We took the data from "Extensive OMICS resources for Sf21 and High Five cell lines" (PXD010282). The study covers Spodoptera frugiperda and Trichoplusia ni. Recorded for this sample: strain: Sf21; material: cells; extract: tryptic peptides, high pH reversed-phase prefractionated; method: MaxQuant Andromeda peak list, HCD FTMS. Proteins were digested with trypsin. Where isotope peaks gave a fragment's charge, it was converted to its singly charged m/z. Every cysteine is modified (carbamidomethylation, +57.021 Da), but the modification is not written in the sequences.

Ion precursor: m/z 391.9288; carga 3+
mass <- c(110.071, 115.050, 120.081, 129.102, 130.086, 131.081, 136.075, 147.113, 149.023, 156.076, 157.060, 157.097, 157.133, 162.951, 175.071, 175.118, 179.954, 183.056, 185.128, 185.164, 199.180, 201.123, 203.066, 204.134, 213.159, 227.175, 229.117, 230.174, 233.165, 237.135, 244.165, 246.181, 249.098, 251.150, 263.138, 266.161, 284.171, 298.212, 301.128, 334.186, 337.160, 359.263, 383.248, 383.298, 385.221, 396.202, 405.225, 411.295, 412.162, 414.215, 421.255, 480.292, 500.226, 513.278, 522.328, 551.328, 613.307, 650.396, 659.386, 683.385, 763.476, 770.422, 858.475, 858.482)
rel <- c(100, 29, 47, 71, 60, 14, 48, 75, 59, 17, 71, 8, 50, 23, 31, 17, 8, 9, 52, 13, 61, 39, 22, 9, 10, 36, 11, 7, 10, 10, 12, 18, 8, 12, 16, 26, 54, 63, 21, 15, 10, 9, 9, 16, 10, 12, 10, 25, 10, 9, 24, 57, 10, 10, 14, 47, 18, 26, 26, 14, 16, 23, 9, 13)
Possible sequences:
1. LLALLVAPVHK | very high
Cleavages seen: 8 of 10; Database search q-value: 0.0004; From protein: Cullin-associated NEDD8-dissociated protein 1 (LOC118274220, A0A2H1WDM1); Taxon: Spodoptera frugiperda; Cleavage: one end was not made by the enzyme
Peaks accounted for: 110.071 is imm H, 129.102 is y1-18, 130.086 is y1-17, 147.113 is y1, 199.180 is a2, 227.175 is b2, 266.161 is y2-18, 284.171 is y2, 298.212 is b3, 334.186 is internal-PVH, 383.298 is a4, 405.225 is internal-APVH, 411.295 is b4, 480.292 is y4, 522.328 is y10-17^2+, 551.328 is y5, 650.396 is y6, 763.476 is y7